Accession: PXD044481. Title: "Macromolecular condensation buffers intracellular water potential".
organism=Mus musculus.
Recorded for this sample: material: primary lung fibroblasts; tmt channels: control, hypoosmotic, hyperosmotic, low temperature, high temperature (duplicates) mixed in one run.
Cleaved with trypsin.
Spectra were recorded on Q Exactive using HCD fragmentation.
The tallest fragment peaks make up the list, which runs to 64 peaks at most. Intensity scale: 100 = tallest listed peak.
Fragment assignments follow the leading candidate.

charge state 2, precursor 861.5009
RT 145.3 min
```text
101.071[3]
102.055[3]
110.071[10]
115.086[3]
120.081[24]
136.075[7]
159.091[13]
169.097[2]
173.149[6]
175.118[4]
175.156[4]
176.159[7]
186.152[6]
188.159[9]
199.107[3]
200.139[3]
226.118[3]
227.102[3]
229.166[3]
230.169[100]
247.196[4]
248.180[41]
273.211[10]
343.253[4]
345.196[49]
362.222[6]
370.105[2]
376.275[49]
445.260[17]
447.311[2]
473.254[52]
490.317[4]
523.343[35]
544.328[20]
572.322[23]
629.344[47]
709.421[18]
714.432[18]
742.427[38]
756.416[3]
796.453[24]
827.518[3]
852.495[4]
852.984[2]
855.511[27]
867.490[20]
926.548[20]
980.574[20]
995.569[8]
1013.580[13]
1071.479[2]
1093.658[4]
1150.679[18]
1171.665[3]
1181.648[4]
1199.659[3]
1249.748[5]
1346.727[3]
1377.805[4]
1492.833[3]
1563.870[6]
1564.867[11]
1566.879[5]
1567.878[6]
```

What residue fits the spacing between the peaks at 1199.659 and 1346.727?
The difference is 147.068, which corresponds to phenylalanine (F), residue mass 147.068.

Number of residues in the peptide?
Length: 11 residues.

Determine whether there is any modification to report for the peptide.
Yes. Modification list: a TMT 6/10/11-plex tag on the N-terminus and a TMT 6/10/11-plex tag on K11.

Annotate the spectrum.
  230.169 tag ion
  473.254 b2
  345.196 b1
  376.275 y1
  629.344 b4
  742.427 b5
  523.343 y2
  855.511 b6
  796.453 y4
  120.081 imm. F
  572.322 b3
  926.548 b7
  867.490 y5
  544.328 a3
  980.574 y6
  714.432 a5
  709.421 y3
  1150.679 y8
  445.260 a2
  159.091 imm. W
  1013.580 b8
  995.569 b8-H2O
  1249.748 y9
  1377.805 y10
  852.495 p-H2O^2+
  1093.658 y7
  1181.648 b9-H2O
  1171.665 a9
  827.518 a6
  101.071 imm. Q
  1346.727 b10
  1199.659 b9
  852.984 p-NH3^2+

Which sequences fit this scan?
[TMT6plex]-DQVGILASWFK[TMT6plex]
Est. probability: 99%

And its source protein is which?
Protein Smaug homolog 2 (Samd4b, Q80XS6), residues 5 to 15.

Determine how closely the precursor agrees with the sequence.
Theoretical m/z = 861.5032, thus error = -2.6 ppm.